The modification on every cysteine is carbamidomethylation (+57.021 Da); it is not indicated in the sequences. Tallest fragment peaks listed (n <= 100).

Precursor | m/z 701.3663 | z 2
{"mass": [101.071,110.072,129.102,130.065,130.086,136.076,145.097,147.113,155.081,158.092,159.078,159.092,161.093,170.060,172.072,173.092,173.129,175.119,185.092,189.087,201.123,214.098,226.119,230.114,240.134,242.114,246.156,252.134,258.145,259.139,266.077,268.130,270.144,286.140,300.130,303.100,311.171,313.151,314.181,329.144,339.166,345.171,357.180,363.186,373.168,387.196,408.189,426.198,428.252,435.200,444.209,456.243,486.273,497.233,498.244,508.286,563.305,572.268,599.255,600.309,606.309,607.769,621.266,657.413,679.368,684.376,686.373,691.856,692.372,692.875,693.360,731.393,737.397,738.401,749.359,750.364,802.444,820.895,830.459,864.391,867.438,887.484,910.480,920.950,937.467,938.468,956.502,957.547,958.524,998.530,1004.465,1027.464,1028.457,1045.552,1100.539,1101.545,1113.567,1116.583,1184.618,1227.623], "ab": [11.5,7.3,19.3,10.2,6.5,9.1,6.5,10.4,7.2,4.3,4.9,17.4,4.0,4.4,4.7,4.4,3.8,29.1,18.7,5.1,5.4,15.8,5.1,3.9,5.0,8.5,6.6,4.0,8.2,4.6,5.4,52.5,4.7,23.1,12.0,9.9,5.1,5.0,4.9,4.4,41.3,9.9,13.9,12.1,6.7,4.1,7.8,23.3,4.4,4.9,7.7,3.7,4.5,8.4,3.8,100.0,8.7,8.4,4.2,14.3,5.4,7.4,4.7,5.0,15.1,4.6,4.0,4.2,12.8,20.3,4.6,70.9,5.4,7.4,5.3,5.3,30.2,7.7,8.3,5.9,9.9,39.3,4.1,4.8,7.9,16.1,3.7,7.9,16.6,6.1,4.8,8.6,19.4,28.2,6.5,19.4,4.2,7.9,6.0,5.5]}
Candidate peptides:
  (ac)-AATASAGVPATVSEK (very high, 99%)
Chemical formula: C59H100N16O23
Explained intensity: 42%
Cleavages seen: 10 of 14
Residues whose order the peaks leave open: A1-A2, P9-A10, T11-V12, S13-E14
Fragment ions:
* 731.39 = y7
* 268.13 = b3-H2O
* 339.17 = b4-H2O
* 887.48 = y9
* 1045.55 = y11
* 426.20 = b5-H2O
* 286.14 = b3
* 129.10 = y1-H2O
* 185.09 = b2
* 958.52 = y10
* 357.18 = b4
* 363.19 = y3
* 147.11 = y1
* 563.31 = y5
* 572.27 = b7
* 497.23 = b6-H2O
* 830.46 = y8
* 258.15 = a3
* 1116.58 = y12
* 444.21 = b5
* 155.08 = internal AT-H2O
* 145.10 = internal AT-CO
* 130.09 = y1-NH3
* 201.12 = internal TV
* 159.08 = internal AS
* 270.14 = internal PAT
* 173.09 = internal AT
* 252.13 = internal PAT-H2O
* 230.11 = internal ASA
* 173.13 = internal TV-CO
* 456.24 = internal PATVS
Likely also present: WWYDKGECGAK, charge 2, m/z 700.31; its peaks: b2 373.17, y4 435.20, y6 621.27, y7 749.36, y8 864.39

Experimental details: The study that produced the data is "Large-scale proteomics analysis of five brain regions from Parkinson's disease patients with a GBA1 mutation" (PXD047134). Taxonomy: Homo sapiens. The sample: material: brain tissue; clinical group: idiopathic Parkinson's disease. Protease used: trypsin. For these measurements the instrument was Q Exactive HF and fragmentation was done by HCD.